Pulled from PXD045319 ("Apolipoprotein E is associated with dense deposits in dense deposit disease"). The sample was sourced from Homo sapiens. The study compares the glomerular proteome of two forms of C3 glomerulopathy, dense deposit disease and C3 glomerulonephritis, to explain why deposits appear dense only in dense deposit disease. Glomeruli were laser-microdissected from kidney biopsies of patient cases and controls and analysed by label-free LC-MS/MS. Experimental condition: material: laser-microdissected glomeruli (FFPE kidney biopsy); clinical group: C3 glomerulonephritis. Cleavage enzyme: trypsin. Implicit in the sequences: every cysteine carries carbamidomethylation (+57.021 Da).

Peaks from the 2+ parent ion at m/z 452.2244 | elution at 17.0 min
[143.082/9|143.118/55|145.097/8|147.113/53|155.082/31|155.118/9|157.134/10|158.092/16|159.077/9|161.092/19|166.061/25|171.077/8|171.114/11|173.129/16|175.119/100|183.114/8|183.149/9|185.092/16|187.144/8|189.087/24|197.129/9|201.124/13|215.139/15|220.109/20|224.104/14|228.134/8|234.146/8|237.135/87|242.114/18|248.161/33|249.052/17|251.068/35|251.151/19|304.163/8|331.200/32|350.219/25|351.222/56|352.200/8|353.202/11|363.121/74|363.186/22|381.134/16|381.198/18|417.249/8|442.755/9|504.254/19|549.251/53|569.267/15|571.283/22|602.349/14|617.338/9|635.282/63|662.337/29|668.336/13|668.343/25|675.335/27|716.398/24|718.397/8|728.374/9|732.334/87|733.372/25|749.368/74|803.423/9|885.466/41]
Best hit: GPSLGEDTK (prob. 99%)
Modifications: none; Formula: C37H62N10O16; Theoretical neutral mass: 902.4345 Da; Mass error: -0.3 ppm; Backbone bonds with an ion: 6 of 8; From protein: Microtubule-associated protein tau (MAPT, P10636); Location: 339-347; Organism: Homo sapiens; Observed mass: 902.434 Da; Stretches of unproven order: G1-P2, G5-E6
Annotated peaks:
y7+: 749.368
y1+: 147.113
y5+: 549.251
y2+: 248.161
b2+: 155.082
y6+: 662.337
y3+: 363.186
b3+: 242.114
b3-H2O+: 224.104